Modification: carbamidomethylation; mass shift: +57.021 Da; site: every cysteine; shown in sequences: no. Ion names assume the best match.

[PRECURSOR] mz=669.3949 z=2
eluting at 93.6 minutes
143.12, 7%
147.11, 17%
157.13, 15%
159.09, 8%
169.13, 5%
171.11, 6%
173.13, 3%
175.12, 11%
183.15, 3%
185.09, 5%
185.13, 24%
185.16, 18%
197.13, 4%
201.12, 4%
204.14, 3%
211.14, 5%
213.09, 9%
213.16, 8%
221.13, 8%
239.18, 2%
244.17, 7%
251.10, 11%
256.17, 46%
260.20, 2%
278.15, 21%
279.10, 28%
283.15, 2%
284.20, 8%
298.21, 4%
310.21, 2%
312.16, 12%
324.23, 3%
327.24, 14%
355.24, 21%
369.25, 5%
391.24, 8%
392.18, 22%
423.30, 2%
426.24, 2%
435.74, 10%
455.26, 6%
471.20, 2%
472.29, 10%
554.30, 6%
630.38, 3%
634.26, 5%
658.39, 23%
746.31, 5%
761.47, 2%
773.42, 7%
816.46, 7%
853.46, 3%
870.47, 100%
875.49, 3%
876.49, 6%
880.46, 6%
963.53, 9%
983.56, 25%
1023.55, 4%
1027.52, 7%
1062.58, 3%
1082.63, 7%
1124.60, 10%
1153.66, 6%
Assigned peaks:
y1+	175.12
y4+	472.29
y6+	658.39
y7+	773.42
y8+	870.47
y8++	435.74
y9+	983.56
y10+	1082.63
y11+	1153.66
b2+	185.13
b3+	256.17
b4+	355.24
y4-NH3+	455.26
a2+	157.13
a4+	327.24
int AV-CO	143.12
int VP-CO	169.13
int AV	171.11
int LS-CO	173.13
int LP-CO	183.15
int VL-CO	185.16
int VP	197.13
int LS	201.12
int LP	211.14
int PD	213.09
int VL	213.16
int LAV	284.20
int VLP	310.21
Best candidate: ALAVLPDSVPLSR
Conf.: 99%
Formula: C60H104N16O18; Precursor mass error: +2.8 ppm; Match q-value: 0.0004; Protein match: CNH domain-containing protein (A0A8R1WI73); Location: 759-771; Taxon: Bombyx mori; Measured neutral mass: 1336.775 Da

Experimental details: The sample material stems from Bombyx mori. Recorded for this sample: material: whole animal; time: pupa, day 3 post-pupation; stage: pupa. Proteins were proteolysed with trypsin. Measured on Orbitrap Exploris 480 (HCD).